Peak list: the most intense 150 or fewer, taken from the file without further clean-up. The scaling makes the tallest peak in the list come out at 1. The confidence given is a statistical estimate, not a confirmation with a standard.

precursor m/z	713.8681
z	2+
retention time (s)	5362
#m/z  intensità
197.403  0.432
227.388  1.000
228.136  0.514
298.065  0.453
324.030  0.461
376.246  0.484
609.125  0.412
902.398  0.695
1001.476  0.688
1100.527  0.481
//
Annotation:
y7+	902.398
y8+	1001.476
y9+	1100.527
b3+	228.136
Shortlist:
1. AGVVVVDNTSYFR | very likely, 90%
Precursor mass error: -2.5 ppm | Matched intensity: 42% | Cleavages seen: 4 of 12 | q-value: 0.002 | Protein match: Aspartate-semialdehyde dehydrogenase (asd, A0A0H2ZNR4) | Species: Streptococcus pneumoniae | Measured neutral mass: 1425.722 Da

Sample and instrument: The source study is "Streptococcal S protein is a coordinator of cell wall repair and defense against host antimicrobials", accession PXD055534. Sample from Streptococcus pneumoniae D39. The sample: strain: D39; material: cell lysate; medium: C+Y medium; time: exponential phase (OD600 0.2); extract: GFP-Trap pull-down. The digest was prepared with trypsin. Analysis was carried out on Orbitrap Exploris 480.